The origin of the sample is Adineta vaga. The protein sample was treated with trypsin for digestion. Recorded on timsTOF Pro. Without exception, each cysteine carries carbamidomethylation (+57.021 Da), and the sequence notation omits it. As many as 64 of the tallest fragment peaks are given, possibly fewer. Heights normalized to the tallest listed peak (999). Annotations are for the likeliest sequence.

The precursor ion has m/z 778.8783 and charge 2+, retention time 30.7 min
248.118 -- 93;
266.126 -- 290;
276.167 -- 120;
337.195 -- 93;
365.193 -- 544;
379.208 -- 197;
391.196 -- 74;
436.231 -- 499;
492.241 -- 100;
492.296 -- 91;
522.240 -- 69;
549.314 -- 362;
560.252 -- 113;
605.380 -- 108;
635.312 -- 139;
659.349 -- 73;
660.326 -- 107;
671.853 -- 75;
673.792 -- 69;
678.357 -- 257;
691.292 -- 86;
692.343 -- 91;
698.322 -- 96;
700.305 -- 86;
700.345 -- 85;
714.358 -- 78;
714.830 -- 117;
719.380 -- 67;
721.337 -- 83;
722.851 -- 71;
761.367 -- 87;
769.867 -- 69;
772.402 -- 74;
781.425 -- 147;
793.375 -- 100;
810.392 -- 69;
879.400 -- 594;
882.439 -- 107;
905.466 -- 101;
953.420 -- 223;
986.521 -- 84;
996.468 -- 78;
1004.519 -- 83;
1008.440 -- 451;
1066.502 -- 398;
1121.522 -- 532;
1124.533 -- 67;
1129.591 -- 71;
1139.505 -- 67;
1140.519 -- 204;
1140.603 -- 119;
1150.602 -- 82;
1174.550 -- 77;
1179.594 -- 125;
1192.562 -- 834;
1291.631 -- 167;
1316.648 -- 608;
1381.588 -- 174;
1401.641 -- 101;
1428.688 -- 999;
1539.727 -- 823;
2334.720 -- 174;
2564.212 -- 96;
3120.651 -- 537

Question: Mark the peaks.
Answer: y2+ (276.167) | y3+ (391.196) | y4+ (492.241) | y7+ (879.400) | y8+ (1008.440) | y9+ (1121.522) | y10+ (1192.562) | y11+ (1291.631) | y12+ (1428.688) | b3+ (266.126) | b4+ (365.193) | b5+ (436.231) | b6+ (549.314) | b7+ (678.357) | y10-H2O+ (1174.550) | p-H2O++ (769.867)

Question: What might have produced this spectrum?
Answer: GAHVALECNLTDTR [high, 99%]
Probable second peptide in the scan: IQHILCTGNLCTK/2 at m/z 779.40, with b3+ (379.208) | b4+ (492.296) | b5+ (605.380) | y6+ (692.343) | y8+ (953.420) | y9+ (1066.502) | b10+ (1150.602) | y10+ (1179.594) | y11+ (1316.648)